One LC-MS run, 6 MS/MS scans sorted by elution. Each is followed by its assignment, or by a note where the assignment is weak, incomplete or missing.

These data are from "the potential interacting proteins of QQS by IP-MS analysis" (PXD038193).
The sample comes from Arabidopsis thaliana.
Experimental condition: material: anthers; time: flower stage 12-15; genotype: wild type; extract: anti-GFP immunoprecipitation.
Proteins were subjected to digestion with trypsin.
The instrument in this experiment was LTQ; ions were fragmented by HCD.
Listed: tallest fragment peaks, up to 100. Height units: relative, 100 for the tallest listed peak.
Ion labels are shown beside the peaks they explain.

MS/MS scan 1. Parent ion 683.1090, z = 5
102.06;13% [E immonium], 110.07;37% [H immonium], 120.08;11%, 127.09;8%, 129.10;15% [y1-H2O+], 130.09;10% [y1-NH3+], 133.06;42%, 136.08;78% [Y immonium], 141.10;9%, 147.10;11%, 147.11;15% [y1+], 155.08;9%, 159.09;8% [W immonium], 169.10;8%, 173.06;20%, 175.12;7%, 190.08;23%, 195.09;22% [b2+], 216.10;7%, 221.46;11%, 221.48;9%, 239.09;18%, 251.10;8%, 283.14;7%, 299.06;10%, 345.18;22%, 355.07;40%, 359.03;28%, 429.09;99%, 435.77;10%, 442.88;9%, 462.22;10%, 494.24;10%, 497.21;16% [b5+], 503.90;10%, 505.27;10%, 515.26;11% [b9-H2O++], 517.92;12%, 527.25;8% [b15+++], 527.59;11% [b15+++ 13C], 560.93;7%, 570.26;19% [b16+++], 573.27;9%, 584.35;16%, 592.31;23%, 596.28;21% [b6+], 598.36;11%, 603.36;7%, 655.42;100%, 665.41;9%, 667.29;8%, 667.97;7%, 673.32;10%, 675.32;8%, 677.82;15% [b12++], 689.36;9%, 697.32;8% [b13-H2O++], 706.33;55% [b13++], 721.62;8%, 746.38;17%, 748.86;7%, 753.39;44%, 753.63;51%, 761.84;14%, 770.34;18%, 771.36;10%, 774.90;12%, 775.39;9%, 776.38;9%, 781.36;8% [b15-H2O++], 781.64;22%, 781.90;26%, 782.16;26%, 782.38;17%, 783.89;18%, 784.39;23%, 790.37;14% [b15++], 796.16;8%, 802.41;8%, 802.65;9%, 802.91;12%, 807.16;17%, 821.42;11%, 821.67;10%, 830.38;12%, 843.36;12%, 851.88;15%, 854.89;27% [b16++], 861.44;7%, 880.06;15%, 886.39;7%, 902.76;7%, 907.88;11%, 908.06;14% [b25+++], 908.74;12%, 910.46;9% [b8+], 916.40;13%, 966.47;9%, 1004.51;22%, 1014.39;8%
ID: HGSSQVWKHGSYGPAEYDYGHTGYGPSGGSRK at M+2
P(correct): 65%
Could also be: another sequence or form - 35%

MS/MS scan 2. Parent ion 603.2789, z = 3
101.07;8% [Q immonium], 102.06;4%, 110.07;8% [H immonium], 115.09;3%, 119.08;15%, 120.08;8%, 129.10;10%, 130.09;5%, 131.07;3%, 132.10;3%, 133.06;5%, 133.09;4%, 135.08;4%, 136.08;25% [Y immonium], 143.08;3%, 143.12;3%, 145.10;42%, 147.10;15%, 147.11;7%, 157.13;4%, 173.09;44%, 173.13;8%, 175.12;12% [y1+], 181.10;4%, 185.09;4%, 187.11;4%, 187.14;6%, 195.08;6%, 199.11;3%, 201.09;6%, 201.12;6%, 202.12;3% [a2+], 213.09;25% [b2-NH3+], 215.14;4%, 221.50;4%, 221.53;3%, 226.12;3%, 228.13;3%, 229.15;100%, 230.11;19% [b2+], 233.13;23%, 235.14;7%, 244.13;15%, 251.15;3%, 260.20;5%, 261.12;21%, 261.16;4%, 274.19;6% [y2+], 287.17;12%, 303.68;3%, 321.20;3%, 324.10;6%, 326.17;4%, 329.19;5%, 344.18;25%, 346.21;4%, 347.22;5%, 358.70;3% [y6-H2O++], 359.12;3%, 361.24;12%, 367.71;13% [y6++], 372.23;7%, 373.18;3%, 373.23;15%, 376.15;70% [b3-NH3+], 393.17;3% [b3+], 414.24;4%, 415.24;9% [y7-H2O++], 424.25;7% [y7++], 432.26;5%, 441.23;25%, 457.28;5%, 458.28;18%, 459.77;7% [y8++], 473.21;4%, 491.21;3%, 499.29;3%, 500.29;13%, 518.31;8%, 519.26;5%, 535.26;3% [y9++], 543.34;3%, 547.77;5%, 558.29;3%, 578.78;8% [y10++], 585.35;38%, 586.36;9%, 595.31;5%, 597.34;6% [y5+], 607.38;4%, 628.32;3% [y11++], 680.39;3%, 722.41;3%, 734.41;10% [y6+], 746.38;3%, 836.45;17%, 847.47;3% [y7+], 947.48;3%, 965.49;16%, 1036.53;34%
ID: TQYC(cam)VSC(triox)AIHSHVVR
P(correct): 90%
Could also be: none close
Chemical formula: C74H118N24O25S2
Calculated mass: 1806.8141 Da
Precursor mass error: +0.4 ppm

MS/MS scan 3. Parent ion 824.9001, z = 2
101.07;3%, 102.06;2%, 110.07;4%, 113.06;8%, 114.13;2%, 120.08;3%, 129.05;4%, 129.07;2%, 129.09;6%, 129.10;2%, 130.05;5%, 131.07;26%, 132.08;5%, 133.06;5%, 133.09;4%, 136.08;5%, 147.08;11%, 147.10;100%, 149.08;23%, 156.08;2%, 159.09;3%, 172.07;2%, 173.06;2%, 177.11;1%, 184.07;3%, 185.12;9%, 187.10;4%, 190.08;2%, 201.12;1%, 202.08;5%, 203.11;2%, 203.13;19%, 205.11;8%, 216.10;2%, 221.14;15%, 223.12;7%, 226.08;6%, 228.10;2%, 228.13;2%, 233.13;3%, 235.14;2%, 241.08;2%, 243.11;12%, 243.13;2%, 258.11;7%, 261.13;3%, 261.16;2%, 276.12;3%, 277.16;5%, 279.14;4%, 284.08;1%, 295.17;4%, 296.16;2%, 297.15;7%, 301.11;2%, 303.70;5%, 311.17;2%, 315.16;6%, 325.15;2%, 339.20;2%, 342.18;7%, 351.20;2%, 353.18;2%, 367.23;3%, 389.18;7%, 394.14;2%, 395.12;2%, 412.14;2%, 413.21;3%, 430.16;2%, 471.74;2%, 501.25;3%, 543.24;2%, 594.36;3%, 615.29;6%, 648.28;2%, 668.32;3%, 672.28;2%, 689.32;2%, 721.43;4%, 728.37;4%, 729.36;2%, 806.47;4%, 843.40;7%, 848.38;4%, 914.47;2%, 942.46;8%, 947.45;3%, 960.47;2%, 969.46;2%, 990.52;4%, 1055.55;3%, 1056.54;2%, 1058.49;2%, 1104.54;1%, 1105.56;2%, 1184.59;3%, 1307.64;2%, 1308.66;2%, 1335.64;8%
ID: unidentified

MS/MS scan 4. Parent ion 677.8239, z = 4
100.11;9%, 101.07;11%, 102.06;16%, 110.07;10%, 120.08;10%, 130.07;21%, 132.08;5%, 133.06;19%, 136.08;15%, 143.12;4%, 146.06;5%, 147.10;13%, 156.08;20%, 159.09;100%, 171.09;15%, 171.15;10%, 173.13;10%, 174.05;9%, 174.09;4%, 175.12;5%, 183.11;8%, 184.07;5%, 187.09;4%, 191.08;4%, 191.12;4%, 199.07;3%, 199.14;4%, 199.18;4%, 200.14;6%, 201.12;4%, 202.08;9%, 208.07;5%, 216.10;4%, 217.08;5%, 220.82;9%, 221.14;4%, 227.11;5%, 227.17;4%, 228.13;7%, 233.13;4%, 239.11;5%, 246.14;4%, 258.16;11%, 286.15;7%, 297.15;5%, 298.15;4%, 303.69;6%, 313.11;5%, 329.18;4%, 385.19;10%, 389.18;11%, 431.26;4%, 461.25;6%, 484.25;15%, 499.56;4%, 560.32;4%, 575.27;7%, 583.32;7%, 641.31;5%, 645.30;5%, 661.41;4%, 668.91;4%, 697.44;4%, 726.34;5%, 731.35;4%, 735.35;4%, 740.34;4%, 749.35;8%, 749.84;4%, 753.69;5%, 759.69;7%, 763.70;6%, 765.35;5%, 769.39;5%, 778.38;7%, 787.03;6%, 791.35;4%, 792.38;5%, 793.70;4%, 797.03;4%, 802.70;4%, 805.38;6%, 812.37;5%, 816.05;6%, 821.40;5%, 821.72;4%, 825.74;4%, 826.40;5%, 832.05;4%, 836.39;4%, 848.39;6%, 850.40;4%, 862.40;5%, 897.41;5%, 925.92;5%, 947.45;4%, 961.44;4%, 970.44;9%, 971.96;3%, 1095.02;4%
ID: unknown

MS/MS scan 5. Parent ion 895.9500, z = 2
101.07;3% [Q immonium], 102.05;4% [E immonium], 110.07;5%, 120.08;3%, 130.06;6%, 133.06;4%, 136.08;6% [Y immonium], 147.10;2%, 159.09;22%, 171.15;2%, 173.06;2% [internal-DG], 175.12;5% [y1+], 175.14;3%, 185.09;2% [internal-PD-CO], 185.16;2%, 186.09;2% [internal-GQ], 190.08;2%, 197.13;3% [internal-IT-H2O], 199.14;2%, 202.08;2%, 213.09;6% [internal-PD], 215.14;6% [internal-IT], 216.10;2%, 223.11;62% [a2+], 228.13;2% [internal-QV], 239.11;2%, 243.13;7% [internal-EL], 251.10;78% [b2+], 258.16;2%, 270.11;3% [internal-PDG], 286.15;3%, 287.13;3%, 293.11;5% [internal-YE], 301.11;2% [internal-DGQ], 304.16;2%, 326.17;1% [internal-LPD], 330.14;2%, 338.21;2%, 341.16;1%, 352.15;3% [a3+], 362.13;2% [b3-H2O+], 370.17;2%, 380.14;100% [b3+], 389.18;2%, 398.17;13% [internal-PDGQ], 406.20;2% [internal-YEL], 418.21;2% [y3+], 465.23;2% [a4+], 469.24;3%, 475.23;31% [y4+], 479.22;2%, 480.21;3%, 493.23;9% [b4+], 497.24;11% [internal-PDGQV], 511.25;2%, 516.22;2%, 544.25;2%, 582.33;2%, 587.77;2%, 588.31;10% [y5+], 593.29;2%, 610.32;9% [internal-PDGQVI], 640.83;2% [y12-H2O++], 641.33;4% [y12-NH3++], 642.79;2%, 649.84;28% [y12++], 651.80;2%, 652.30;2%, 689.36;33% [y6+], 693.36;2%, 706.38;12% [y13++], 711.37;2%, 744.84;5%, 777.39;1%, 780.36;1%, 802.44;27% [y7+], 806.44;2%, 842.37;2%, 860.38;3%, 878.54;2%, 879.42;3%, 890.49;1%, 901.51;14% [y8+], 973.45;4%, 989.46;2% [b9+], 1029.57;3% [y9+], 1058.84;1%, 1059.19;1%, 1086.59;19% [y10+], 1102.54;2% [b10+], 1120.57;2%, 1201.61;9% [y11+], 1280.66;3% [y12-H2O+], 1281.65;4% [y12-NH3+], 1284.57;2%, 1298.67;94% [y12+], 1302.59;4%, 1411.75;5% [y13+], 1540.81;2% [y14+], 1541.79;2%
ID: SYELPDGQVITIGGE(cam)R
P(correct): 55%
Could also be: another sequence or form - 45%

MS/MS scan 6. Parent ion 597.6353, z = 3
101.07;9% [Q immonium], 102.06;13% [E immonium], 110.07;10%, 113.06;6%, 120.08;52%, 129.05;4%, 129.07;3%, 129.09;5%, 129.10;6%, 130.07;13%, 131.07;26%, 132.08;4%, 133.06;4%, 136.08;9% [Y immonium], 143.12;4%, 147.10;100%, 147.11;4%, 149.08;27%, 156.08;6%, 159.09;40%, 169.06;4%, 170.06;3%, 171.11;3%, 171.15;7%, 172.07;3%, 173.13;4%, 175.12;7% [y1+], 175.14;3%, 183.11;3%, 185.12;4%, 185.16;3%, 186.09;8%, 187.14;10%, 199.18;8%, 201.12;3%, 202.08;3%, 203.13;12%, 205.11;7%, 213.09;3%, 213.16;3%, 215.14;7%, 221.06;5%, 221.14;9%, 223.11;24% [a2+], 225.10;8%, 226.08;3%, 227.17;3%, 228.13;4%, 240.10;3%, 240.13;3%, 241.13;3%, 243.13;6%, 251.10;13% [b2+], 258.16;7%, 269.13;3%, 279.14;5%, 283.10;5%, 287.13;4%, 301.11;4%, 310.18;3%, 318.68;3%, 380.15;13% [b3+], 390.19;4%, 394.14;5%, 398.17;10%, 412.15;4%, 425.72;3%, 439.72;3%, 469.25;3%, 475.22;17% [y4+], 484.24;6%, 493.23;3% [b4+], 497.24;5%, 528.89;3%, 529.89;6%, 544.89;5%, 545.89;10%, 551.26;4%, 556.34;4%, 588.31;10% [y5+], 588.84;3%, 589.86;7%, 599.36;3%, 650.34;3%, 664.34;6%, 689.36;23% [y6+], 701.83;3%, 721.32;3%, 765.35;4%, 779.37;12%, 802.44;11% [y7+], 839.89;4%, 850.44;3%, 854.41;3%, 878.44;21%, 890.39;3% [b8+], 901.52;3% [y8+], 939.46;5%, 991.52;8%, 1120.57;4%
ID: SYELPDGQVITIGGE(cam)R
P(correct): 65%
Could also be: another sequence or form - 35%